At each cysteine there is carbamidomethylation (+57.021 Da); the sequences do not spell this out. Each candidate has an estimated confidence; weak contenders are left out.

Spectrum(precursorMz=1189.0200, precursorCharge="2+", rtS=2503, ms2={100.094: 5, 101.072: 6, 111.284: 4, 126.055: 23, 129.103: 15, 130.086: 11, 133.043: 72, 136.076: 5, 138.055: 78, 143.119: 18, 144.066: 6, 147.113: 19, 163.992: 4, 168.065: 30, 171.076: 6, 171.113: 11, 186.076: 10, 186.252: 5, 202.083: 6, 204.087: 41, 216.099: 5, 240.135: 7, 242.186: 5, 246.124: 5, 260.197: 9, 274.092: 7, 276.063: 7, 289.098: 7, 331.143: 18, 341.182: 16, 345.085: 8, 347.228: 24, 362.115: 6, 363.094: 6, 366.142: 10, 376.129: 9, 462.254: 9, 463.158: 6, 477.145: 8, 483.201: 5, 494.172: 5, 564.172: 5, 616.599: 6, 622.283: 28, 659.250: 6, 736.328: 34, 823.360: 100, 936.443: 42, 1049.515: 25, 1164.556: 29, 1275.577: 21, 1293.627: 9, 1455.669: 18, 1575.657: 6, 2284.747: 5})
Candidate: GLCTNSCQYQDLLSNCDSLK at M+1, probable
Modified residues: only the fixed ones
Molecular formula: C95H154N28O37S3
Explained intensity: 62%
Cleavages seen: 12 of 19
Protein: Cysteine-rich secretory protein 2 (CRISP2, P16562)
Location: 199-218
Species: Homo sapiens
Observed mass: 2376.025 Da (M+1 peak)
Annotation: 101.07 -> immonium Q, 129.10 -> y1-H2O, 130.09 -> y1-NH3, 133.04 -> immonium C(cam), 136.08 -> immonium Y, 143.12 -> a2, 147.11 -> y1, 171.11 -> b2, 202.08 -> int(NS), 216.10 -> int(TN), 242.19 -> y2-H2O, 260.20 -> y2, 276.06 -> int(CD), 289.10 -> int(CQ), 331.14 -> b3, 345.09 -> int(CDS-H2O), 347.23 -> y3, 362.12 -> int(NSC), 363.09 -> int(CDS), 376.13 -> int(CTN), 462.25 -> y4, 463.16 -> int(CTNS), 622.28 -> y5, 736.33 -> y6, 823.36 -> y7, 936.44 -> y8, 1164.56 -> y10, 1275.58 -> y11-NH3, 1455.67 -> y12

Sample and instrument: Species of origin: Homo sapiens. Sample details: material: ejaculated spermatozoa. Enzyme: trypsin. MS2 fragmentation method: HCD.